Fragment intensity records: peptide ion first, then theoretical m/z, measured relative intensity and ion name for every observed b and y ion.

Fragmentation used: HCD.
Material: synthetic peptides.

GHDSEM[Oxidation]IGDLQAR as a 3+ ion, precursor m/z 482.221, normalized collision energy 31
(175.119 24.0) (y1);(195.088 20.6) (b2);(199.077 1.9) (b4^2);(244.153 4.4) (y4^2);(246.156 12.3) (y2);
(263.598 1.1) (b5^2);(301.666 1.7) (y5^2);(310.115 7.4) (b3);(337.116 26.9) (b6^2);(374.215 22.6) (y3);
(386.719 2.9) (y7^2);(393.658 0.2) (b7^2);(397.147 11.4) (b4);(487.299 38.9) (y4);(526.189 23.0) (b5);
(602.326 43.4) (y5);(659.347 100.0) (y6);(673.225 65.0) (b6);(694.317 0.9) (y12^2);(772.431 17.0) (y7);
(786.309 1.5) (b7);(843.330 0.2) (b8);(958.357 2.3) (b9);(1071.441 0.5) (b10)

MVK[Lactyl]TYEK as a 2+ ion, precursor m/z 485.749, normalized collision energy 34
(147.113 17.5) (y1);(231.116 11.2) (b2);(276.155 13.6) (y2);(370.695 3.0) (y5^2);(420.229 5.1) (y6^2);
(431.232 6.6) (b3);(439.219 28.6) (y3);(532.280 1.6) (b4);(540.266 39.1) (y4);(695.343 0.2) (b5);
(740.383 100.0) (y5);(824.386 0.4) (b6);(839.451 44.8) (y6)

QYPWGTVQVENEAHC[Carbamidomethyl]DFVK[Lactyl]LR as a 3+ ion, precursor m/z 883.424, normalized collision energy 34
(175.119 84.9) (y1);(288.203 31.6) (y2);(292.129 43.3) (b2);(389.182 19.8) (b3);(488.319 54.6) (y3);
(587.388 28.1) (y4);(734.456 100.0) (y5);(844.907 6.4) (y13^2);(849.483 53.5) (y6);(960.457 39.0) (b8);
(1037.505 11.5) (y17^2)

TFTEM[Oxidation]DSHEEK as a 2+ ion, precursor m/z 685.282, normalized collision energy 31
(147.113 44.2) (y1);(249.123 100.0) (b2);(276.155 34.2) (y2);(350.171 19.4) (b3);(405.198 16.6) (y3);
(446.179 7.0) (y7^2);(479.214 6.4) (b4);(483.187 4.8) (b8^2);(510.701 10.7) (y8^2);(542.257 29.2) (y4);
(547.708 2.2) (b9^2);(561.224 89.2) (y9^2);(612.230 2.4) (b10^2);(626.249 7.2) (b5);(629.289 34.2) (y5);
(634.759 15.0) (y10^2);(741.276 0.7) (b6);(744.316 32.5) (y6);(828.308 1.0) (b7);(891.351 53.3) (y7);
(965.367 7.2) (b8);(1020.394 27.4) (y8);(1094.410 12.2) (b9);(1121.442 98.6) (y9);(1223.452 6.2) (b10);
(1268.510 1.6) (y10)

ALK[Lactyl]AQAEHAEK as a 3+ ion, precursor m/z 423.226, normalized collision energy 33
(147.113 43.0) (y1);(185.128 29.9) (b2);(276.155 18.9) (y2);(347.193 31.4) (y3);(385.245 19.4) (b3);
(484.251 71.0) (y4);(542.275 22.9) (y9^2);(613.294 24.2) (y5);(684.331 100.0) (y6);(812.390 25.8) (y7);
(883.427 54.9) (y8)

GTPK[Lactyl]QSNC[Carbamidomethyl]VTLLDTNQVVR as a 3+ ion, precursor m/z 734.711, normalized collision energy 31
(159.076 31.7) (b2);(175.119 73.7) (y1);(256.129 8.3) (b3);(274.187 27.2) (y2);(292.656 1.0) (b5^2);
(373.256 15.3) (y3);(393.193 2.6) (b7^2);(456.245 7.7) (b4);(473.208 4.2) (b8^2);(501.314 16.4) (y4);
(522.743 30.2) (b9^2);(573.266 3.2) (b10^2);(584.304 11.2) (b5);(615.357 14.5) (y5);(671.336 2.4) (b6);
(686.350 6.5) (b12^2);(709.377 0.9) (y12^2);(716.405 31.0) (y6);(743.864 0.9) (b13^2);(809.914 1.8) (y14^2);
(831.432 100.0) (y7);(873.944 3.5) (y15^2);(944.516 52.4) (y8);(964.973 1.3) (b17^2);(1044.478 2.9) (b9);
(1057.600 26.1) (y9);(1073.052 1.7) (y18^2);(1158.648 34.4) (y10);(1257.716 1.5) (y11);(1258.610 1.1) (b11);
(1928.938 1.6) (b17)

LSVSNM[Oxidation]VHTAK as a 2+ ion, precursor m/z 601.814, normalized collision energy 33
(147.113 38.6) (y1);(201.123 60.6) (b2);(218.150 15.8) (y2);(319.198 25.0) (y3);(452.221 46.2) (y8^2);
(456.257 31.8) (y4);(501.755 30.2) (y9^2);(545.271 37.5) (y10^2);(555.325 25.6) (y5);(702.360 13.1) (y6);
(816.403 24.8) (y7);(903.435 100.0) (y8);(985.477 24.3) (b9);(1002.504 54.5) (y9);(1089.536 21.4) (y10)

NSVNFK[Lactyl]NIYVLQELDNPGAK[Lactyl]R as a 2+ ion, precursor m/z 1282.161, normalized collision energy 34
(175.119 24.2) (y1);(202.082 16.1) (b2);(301.151 23.3) (b3);(375.235 9.1) (y2);(415.194 13.5) (b4);
(446.272 4.9) (y3);(503.294 7.4) (y4);(562.262 17.4) (b5);(600.346 76.7) (y5);(714.389 100.0) (y6);
(762.378 8.7) (b6);(829.416 23.1) (y7);(876.421 4.8) (b7);(942.500 30.3) (y8);(989.505 10.3) (b8);
(1071.543 30.2) (y9);(1152.568 2.5) (b9);(1199.601 39.5) (y10);(1312.686 72.1) (y11);(1411.754 42.9) (y12);
(1574.817 66.9) (y13);(1687.901 16.5) (y14);(1801.944 20.6) (y15)

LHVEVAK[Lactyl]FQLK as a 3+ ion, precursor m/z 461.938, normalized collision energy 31
(147.113 63.5) (y1);(240.134 11.5) (b4^2);(251.150 69.5) (b2);(260.197 51.3) (y2);(268.166 8.7) (y4^2);
(325.187 9.0) (b6^2);(350.219 33.6) (b3);(368.224 23.3) (y5^2);(388.255 23.0) (y3);(403.742 6.9) (y6^2);
(453.276 5.8) (y7^2);(479.261 88.7) (b4);(498.779 0.3) (b8^2);(535.324 100.0) (y4);(562.809 0.6) (b9^2);
(567.332 0.2) (y9^2);(578.330 68.3) (b5);(619.351 1.3) (b10^2);(635.861 0.5) (y10^2);(649.367 52.6) (b6);
(735.440 65.4) (y5);(806.477 20.4) (y6);(849.483 11.9) (b7);(996.551 0.3) (b8);(1034.588 1.6) (y8);
(1124.610 4.5) (b9)

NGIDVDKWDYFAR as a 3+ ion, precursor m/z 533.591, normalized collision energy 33
(172.072 7.8) (b2);(175.119 22.8) (y1);(246.156 9.1) (y2);(393.224 23.6) (y3);(493.248 27.8) (y7^2);
(550.762 21.8) (y8^2);(556.288 48.5) (y4);(600.296 16.8) (y9^2);(657.809 55.6) (y10^2);(671.315 61.4) (y5);
(714.351 6.4) (y11^2);(742.862 8.9) (y12^2);(857.394 100.0) (y6);(985.489 15.8) (y7);(1100.516 32.7) (y8)

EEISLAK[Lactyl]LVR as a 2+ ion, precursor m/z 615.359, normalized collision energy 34
(175.119 20.6) (y1);(259.092 37.7) (b2);(274.187 10.2) (y2);(329.716 1.5) (y5^2);(372.177 1.4) (b3);
(386.258 1.4) (y6^2);(387.271 13.2) (y3);(459.209 1.9) (b4);(587.388 22.5) (y4);(658.425 62.8) (y5);
(771.509 32.5) (y6);(858.541 100.0) (y7);(971.625 36.0) (y8);(1100.667 1.0) (y9)